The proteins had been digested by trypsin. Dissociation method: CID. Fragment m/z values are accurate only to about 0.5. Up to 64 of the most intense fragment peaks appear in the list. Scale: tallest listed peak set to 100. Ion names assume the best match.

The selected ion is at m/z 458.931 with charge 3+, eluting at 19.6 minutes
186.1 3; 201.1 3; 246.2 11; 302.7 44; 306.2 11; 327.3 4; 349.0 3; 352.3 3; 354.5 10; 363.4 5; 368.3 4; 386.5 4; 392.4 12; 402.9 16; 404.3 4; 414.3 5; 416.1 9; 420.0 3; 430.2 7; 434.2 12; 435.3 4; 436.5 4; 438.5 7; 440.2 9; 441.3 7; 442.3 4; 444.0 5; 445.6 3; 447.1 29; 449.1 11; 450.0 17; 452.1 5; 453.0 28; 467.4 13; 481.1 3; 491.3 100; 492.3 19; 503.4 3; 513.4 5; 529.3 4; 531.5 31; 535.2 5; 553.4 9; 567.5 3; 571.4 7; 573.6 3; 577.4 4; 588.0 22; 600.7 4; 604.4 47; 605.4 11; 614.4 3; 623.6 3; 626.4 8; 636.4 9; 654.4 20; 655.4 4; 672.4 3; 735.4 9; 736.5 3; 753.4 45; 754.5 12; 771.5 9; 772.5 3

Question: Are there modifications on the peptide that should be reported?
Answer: No reportable modification.

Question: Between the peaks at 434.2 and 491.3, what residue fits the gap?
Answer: The match is glycine (G): gap 57.1, residue mass 57.0.

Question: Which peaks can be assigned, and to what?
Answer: 201.1: b2, 246.2: y4^2+, 302.7: y5^2+, 306.2: y2, 352.3: y6^2+, 392.4: y10^3+, 402.9: y7^2+, 434.2: y3, 435.3: y3 isotope, 453.0: prec-H2O^3+, 467.4: y8^2+, 491.3: y4, 492.3: y4 isotope, 531.5: y9^2+, 553.4: b5-H2O, 571.4: b5, 588.0: y10^2+, 604.4: y5, 605.4: y5 isotope, 623.6: y11^2+, 654.4: b6-H2O, 655.4: b6-H2O isotope, 672.4: b6, 753.4: b7-H2O, 754.5: b7-H2O isotope, 771.5: b7, 772.5: b7 isotope

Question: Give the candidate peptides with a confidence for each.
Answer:
  EAIKETVIGKMR (99%)

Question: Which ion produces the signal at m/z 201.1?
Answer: The peak at m/z 201.1 is the ion b2, which here means the first 2 residues (EA), charge 1+.

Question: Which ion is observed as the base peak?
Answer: Ion y4 is the peak at m/z 491.3: the last 4 residues (GKMR), charge 1+.

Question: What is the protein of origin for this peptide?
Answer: Probable fructose-bisphosphate aldolase (fbaA, P13243), residues 266 to 277.

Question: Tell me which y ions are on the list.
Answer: y2, y3, y4, y5, y6, y7, y8, y9, y10 and y11.